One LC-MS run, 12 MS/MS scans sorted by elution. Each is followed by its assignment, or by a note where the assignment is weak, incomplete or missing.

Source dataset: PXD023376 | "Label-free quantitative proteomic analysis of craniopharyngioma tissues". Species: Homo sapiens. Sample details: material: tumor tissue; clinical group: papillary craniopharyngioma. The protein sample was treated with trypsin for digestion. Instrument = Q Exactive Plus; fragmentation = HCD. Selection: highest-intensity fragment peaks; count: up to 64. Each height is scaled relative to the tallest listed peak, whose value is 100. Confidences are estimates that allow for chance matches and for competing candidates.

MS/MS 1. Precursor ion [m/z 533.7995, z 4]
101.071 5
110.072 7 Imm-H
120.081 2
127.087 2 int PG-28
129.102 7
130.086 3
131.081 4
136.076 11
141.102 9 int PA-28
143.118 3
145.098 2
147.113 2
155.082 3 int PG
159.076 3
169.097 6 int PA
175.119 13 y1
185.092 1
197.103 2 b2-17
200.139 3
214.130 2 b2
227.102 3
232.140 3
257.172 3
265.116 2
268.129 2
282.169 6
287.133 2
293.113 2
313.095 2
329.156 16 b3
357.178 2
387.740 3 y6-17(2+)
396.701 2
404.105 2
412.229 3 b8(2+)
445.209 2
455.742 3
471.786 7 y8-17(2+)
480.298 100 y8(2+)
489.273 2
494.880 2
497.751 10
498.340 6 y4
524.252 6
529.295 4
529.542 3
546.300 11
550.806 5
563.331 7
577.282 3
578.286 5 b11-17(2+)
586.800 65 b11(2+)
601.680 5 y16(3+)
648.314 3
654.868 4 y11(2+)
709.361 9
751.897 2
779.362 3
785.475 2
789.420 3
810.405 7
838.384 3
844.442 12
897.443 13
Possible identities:
- GRDPGALRPHDPAHRPLLR via the M+1 peak (90%)
Molecular formula: C92H151N35O24 | Intensity explained: 57% | Precursor neutral mass: 2131.169 Da (M+1 peak)

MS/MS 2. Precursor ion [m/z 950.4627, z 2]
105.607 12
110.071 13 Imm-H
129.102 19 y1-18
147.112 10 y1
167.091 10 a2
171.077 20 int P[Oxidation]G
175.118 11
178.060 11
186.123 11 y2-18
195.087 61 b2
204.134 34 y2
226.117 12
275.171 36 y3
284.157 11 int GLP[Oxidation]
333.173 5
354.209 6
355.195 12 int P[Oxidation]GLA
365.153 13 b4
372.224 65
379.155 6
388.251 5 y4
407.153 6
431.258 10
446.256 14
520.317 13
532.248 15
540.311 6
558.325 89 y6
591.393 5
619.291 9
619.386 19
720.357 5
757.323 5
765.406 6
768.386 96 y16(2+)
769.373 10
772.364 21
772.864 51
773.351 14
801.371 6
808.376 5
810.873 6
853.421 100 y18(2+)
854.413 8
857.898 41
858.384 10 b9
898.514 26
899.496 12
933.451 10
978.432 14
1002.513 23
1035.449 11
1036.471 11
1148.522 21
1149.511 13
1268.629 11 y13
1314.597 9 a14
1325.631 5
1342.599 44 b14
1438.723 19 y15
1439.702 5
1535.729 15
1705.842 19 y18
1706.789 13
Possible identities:
- GHP[Oxidation]GPP[Oxidation]GP[Oxidation]P[Oxidation]GEQGLP[Oxidation]GLAGK (70%)
Precursor neutral mass: 1898.911 Da

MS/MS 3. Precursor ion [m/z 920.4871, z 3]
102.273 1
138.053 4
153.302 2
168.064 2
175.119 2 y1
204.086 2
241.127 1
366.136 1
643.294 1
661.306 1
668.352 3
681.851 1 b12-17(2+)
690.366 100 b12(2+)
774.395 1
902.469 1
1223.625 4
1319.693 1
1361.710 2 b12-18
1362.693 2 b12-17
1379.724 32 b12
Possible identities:
- VPPSRLEC[Carbamidomethyl]QQALSHWLSNQVPRR via the M+1 peak (50%)
Precursor neutral mass: 2758.439 Da (M+1 peak)

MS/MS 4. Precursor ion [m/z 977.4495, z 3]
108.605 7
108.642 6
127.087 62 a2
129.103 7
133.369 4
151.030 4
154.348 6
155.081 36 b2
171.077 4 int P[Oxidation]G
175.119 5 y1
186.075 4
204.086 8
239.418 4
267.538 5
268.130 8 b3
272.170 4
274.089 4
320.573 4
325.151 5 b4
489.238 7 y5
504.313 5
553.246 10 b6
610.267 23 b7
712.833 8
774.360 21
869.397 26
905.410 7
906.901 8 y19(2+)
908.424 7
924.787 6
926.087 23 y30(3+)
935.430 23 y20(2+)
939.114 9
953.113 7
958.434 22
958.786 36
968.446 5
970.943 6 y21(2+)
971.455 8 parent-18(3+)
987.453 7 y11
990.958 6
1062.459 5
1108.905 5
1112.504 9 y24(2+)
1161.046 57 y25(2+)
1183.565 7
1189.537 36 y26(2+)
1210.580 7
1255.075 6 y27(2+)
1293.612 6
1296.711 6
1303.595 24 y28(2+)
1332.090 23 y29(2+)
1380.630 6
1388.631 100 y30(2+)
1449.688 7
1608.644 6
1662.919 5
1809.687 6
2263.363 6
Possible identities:
- GPP[Oxidation]GPMGPP[Oxidation]GLAGPP[Oxidation]GESGREGAP[Oxidation]GAEGSP[Oxidation]GR (35%)
Precursor neutral mass: 2929.327 Da

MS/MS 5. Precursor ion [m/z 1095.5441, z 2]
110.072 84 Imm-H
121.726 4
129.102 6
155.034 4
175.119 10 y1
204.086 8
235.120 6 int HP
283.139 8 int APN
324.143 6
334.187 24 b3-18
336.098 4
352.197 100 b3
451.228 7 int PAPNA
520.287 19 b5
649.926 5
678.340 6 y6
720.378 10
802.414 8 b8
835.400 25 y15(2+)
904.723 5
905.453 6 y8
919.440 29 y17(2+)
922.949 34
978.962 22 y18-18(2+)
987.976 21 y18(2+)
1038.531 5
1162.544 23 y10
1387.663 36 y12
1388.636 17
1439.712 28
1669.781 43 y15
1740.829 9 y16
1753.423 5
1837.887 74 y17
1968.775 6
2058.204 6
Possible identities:
- TLHPAPNAPQPC[Carbamidomethyl]QVSSLSER via the M+1 peak (90%)
Molecular formula: C92H149N29O31S | Intensity explained: 79% | Precursor neutral mass: 2189.074 Da (M+1 peak)

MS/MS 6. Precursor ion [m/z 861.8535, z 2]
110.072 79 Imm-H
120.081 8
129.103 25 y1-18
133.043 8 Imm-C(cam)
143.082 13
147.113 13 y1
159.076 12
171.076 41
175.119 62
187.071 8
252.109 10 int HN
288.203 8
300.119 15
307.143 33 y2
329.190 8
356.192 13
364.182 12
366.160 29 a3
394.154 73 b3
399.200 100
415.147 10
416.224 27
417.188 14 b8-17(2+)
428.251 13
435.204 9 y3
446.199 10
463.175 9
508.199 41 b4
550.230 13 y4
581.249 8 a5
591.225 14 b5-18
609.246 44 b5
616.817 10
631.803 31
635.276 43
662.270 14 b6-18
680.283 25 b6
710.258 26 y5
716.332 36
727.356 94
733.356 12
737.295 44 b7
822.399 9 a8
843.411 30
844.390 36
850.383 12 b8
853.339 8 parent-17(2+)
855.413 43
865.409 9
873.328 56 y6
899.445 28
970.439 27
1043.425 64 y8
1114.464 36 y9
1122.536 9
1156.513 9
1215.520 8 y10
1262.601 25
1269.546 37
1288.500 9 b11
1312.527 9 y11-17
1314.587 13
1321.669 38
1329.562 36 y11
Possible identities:
- C[Pyro-carbamidomethyl]IHNTAGIYC[Carbamidomethyl]DQC[Carbamidomethyl]K (70%)
Precursor neutral mass: 1721.692 Da

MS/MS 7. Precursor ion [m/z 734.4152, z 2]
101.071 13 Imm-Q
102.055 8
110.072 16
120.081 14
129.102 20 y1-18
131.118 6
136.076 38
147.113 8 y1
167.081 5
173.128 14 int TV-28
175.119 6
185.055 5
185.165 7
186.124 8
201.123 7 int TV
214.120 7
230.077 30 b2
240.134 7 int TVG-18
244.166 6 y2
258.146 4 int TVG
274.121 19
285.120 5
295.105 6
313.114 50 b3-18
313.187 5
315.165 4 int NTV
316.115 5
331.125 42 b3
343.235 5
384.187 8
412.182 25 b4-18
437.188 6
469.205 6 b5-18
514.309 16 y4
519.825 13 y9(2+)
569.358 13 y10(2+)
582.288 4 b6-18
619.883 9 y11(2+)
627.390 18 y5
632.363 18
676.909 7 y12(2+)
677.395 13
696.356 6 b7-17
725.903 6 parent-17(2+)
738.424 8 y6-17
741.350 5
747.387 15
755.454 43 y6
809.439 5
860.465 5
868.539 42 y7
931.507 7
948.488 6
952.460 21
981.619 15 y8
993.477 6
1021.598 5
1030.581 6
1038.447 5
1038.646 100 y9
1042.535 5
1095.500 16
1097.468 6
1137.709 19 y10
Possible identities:
- N[Deamidated]NTVGLIQLNRPK (60%)
- NN[Deamidated]TVGLIQLNRPK (35%)
Precursor neutral mass: 1466.816 Da

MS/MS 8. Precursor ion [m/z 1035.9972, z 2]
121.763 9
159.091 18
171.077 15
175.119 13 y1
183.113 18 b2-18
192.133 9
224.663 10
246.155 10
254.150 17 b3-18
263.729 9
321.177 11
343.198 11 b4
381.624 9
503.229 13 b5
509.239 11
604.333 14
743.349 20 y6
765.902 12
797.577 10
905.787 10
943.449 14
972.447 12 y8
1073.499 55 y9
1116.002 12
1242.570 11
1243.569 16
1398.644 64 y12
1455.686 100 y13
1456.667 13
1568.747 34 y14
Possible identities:
- LSAAC[Carbamidomethyl]LGPEVTTQYGGQYR (90%)
Molecular formula: C89H139N25O30S | Precursor error: -2.0 ppm | Intensity explained: 61% | Precursor neutral mass: 2069.980 Da

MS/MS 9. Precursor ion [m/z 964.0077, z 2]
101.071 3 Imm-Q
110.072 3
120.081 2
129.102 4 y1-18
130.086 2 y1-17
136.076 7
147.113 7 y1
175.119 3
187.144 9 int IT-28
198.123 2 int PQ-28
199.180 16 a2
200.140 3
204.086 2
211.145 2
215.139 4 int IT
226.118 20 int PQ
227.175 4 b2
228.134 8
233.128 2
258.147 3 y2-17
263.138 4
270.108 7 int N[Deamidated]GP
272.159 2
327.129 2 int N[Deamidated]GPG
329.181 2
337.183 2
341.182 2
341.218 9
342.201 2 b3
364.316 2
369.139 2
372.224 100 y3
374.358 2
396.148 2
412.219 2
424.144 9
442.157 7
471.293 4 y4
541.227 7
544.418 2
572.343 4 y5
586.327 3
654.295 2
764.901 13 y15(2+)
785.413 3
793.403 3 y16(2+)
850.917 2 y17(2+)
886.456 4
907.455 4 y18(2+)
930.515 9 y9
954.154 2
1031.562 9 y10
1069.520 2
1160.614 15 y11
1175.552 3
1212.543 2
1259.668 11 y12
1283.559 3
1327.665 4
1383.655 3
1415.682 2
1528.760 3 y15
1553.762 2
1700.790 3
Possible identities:
- LLN[Deamidated]GPGDVETGTSITVPQK (98%)
Molecular formula: C83H139N21O31 | Precursor error: +3.2 ppm | Intensity explained: 67% | Precursor neutral mass: 1926.001 Da

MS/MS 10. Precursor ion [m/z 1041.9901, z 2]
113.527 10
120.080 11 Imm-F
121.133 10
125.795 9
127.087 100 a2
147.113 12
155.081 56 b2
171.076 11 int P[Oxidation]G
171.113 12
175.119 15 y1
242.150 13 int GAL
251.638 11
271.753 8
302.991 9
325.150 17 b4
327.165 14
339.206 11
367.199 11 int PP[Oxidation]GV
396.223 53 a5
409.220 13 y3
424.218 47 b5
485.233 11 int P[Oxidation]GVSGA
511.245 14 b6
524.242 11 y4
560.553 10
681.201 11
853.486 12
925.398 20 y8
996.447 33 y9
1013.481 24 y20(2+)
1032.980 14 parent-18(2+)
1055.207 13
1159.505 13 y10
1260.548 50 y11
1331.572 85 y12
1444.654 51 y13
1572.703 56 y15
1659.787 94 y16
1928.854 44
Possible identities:
- GPP[Oxidation]GVSGALATYAAENSDSFR (70%)
Precursor neutral mass: 2081.966 Da

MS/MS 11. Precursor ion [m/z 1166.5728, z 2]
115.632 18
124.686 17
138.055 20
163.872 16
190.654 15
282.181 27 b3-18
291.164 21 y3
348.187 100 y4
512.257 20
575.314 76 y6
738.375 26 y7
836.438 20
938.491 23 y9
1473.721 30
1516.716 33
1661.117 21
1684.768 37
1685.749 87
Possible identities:
- VSLAGAC[Carbamidomethyl]GVGGYGSRSLYNLGGSK via the M+2 peak (85%)
Molecular formula: C99H160N30O33S | Intensity explained: 45% | Precursor neutral mass: 2331.131 Da (M+2 peak)

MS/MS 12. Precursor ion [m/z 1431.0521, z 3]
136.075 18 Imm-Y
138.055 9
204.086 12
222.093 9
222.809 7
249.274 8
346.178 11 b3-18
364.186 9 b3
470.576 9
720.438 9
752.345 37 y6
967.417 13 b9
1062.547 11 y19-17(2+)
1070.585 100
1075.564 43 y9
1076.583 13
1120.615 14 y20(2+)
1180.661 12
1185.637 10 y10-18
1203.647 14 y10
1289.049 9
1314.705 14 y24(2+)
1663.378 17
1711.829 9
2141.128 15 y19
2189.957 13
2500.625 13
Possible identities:
- VTYMTAQGDPEEEVIGTVMVPGSQNN[Deamidated]LLLKPLLPDTEYK (20%)
- VTYMTAQGDPEEEVIGTVMVPGSQN[Deamidated]NLLLKPLLPDTEYK (20%)
- VTYMTAQGDPEEEVIGTVMVPGSQNNLLLKPLLPDTEYK via the M+1 peak (10%)
Precursor neutral mass: 4290.134 Da